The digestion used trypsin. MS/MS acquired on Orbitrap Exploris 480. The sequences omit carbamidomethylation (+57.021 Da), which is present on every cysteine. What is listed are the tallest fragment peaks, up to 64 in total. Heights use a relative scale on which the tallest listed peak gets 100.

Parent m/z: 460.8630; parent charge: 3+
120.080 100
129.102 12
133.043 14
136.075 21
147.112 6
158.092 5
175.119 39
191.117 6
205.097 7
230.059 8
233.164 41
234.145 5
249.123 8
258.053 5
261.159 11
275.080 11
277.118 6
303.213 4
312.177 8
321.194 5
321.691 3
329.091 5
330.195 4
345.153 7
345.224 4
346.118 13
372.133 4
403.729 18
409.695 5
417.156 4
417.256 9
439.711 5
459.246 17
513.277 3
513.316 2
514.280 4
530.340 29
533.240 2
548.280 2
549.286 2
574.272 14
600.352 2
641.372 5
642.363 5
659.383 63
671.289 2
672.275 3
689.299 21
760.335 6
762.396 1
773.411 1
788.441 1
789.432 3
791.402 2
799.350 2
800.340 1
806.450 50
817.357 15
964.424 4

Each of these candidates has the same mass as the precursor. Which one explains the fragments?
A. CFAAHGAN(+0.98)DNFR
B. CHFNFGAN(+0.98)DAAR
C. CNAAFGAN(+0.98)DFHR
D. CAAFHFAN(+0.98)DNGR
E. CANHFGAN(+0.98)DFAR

Candidate C: CNAAFGAN(+0.98)DFHR. Counting the matched b and y ions gives 1 for A, 1 for B, 12 for C, 1 for D and 2 for E.

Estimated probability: 99%
Peak annotations:
- 120.080: Imm-F
- 175.119: y1
- 689.299: y5
- 459.246: y3
- 817.357: y7
- 133.043: a1
- 574.272: y4
- 346.118: b3
- 275.080: b2
- 312.177: y2
- 205.097: internal FG
- 345.153: y5++
- 760.335: y6
- 258.053: b2-NH3
- 329.091: b3-NH3
- 158.092: y1-NH3
- 417.156: b4
- 964.424: y8
- 672.275: y5-NH3
- 671.289: y5-H2O
- 799.350: y7-H2O